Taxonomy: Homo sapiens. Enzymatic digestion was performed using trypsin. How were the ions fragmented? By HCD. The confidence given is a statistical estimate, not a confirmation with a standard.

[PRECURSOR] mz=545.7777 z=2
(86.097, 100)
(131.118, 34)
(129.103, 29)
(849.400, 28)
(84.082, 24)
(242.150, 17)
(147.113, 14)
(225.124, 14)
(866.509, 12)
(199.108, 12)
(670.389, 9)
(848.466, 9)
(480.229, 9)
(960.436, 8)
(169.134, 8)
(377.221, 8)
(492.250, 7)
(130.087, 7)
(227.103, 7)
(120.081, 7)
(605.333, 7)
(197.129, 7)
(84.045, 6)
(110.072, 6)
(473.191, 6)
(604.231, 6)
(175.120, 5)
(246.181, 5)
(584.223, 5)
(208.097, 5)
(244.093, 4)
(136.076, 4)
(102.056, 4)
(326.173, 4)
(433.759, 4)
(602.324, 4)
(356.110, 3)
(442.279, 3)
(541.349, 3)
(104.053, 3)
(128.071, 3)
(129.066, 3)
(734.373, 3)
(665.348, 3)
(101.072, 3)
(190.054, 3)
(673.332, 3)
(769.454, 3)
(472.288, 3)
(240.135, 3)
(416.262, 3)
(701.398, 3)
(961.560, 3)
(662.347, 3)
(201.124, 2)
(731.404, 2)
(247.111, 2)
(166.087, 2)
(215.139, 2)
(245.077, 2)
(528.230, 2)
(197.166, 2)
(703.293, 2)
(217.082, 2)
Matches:
- LQN(deam)ELDMVK (prob. 99%)
Mods: deamidation on N3
Calculated monoisotopic mass: 1089.5376 Da
Cleavages seen: 7 of 8
Stretches of unproven order: L1-Q2
Peak assignments:
- 84.045: Imm-E-H2O
- 84.082: Imm-K-NH3
- 86.097: Imm-L/I
- 101.072: Imm-Q
- 102.056: Imm-E
- 104.053: Imm-M
- 129.103: y1-H2O
- 130.087: y1-NH3
- 147.113: y1
- 217.082: int N(deam)E-CO
- 225.124: b2-NH3
- 242.150: b2
- 244.093: int QN(deam)
- 245.077: int N(deam)E
- 246.181: y2
- 377.221: y3
- 473.191: int N(deam)ELD
- 480.229: y8-H2O++
- 492.250: y4
- 605.333: y5
- 734.373: y6
- 849.400: y7
- 960.436: y8-NH3